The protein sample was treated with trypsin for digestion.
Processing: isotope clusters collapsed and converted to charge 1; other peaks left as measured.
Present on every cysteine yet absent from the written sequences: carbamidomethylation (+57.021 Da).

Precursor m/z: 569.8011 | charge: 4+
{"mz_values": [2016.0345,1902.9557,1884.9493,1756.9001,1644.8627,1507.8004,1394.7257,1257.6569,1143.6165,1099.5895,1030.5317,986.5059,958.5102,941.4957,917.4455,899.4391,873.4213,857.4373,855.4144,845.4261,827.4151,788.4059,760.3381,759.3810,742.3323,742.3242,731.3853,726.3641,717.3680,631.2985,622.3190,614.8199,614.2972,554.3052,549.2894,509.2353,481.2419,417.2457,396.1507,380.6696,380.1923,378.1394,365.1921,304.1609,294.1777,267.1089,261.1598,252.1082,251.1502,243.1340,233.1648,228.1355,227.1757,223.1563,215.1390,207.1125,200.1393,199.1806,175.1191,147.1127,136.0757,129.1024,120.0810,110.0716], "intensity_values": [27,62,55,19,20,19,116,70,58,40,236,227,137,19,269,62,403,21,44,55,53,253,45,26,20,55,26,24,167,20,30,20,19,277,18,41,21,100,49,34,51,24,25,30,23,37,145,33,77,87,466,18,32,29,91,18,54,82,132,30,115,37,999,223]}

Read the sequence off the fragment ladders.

The precursor at m/z 569.8011 with charge 4+ has a neutral mass of 2275.175 Da.

The y series goes from the C-terminus, and its starting value is water plus a proton (19.018):
y1 175.1191: +156.1013 = R
y2 304.1609: +129.0418 = E
y3 417.2457: +113.0848 = L/I
y4 554.3052: +137.0595 = H
y5 717.3680: +163.0628 = Y
y6 788.4059: +71.0379 = A
y7 917.4455: +129.0396 = E
y8 1030.5317: +113.0862 = L/I
y9 1143.6165: +113.0848 = L/I
y10 1257.6569: +114.0404 = N
y11 1394.7257: +137.0688 = H
y12 1507.8004: +113.0747 = L/I
y13 1644.8627: +137.0623 = H
y15 1902.9557: +258.0930 = perhaps E + E
y16 2016.0345: +113.0788 = L/I
Subtract the last y ion from the whole peptide (MH+): 260.15 = a mass that would fit F + L/I

Putting the steps together: {260.15}L{258.0930}HLHNLLEAYHLER. This is not a full sequence. Any L could be I.

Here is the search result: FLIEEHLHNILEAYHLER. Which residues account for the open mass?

The gap of 260.15 is FL, calculated 260.152.
The gap of 258.0930 is EE, calculated 258.085.
The whole peptide comes to 2275.175 Da, against 2275.175 measured.

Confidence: very high, 99%
Fragment matches:
* 120.0810 = immonium F
* 233.1648 = a2
* 554.3052 = y4
* 917.4455 = y7
* 788.4059 = y6
* 1030.5317 = y8
* 110.0716 = immonium H
* 717.3680 = y5
* 261.1598 = b2
* 175.1191 = y1
* 1394.7257 = y11
* 136.0757 = immonium Y
* 417.2457 = y3
* 215.1390 = IE-CO internal
* 243.1340 = IE internal
* 199.1806 = LI-CO internal
* 251.1502 = HL internal
* 1257.6569 = y10
* 899.4391 = y7-H2O
* 1902.9557 = y15
* 1143.6165 = y9
* 1884.9493 = y15-H2O
* 200.1393 = NI-CO internal
* 380.1923 = EHL internal
* 396.1507 = EEH internal
* 509.2353 = IEEH internal
* 267.1089 = EH internal
* 252.1082 = HN internal
* 227.1757 = LI internal
* 304.1609 = y2
* 223.1563 = HL-CO internal
* 2016.0345 = y16
* 365.1921 = LHN internal
* 378.1394 = EEH-H2O internal
* 1644.8627 = y13
* 1507.8004 = y12
* 228.1355 = NI internal